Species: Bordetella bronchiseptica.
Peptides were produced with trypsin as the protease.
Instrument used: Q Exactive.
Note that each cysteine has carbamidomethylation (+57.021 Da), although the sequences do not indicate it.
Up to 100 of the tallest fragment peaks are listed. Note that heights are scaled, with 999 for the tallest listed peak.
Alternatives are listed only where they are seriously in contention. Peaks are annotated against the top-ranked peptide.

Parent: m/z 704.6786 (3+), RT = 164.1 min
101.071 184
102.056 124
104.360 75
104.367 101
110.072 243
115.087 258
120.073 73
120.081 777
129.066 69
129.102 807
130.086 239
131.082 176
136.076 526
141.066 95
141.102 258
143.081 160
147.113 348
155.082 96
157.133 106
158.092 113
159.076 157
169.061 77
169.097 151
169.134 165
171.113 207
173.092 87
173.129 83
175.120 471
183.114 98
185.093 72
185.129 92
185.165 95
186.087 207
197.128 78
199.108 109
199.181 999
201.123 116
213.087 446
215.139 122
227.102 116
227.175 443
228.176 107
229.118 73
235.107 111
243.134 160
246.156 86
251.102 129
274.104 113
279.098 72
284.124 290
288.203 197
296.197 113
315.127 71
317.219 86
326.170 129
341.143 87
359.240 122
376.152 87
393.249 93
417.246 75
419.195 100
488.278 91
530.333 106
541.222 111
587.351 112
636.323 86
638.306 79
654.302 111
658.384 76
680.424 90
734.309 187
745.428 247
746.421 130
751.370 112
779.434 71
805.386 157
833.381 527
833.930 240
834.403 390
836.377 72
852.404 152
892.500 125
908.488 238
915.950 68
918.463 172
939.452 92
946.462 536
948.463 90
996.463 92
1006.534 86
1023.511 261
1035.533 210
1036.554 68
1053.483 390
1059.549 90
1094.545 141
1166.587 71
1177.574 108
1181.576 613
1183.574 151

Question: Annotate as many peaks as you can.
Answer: 102.056 (Imm-E); 120.081 (Imm-F); 129.102 (y1-18); 130.086 (y1-17); 147.113 (y1); 197.128 (y3^2); 393.249 (y3); 734.309 (b6); 751.370 (y6); 805.386 (a7); 833.381 (b7); 834.403 (y7-18); 852.404 (y7); 918.463 (y17^2); 939.452 (y8); 946.462 (b8); 996.463 (y9); 1053.483 (y10); 1059.549 (b9)

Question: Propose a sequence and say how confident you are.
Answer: FEDRDAVLLGGSTDNEFVK, secure

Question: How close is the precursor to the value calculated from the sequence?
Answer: The m/z calculates to 704.6796, so the error is -1.5 ppm.

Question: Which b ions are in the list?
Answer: b6, b7, b8 and b9.

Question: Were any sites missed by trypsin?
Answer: 1 altogether: after R4.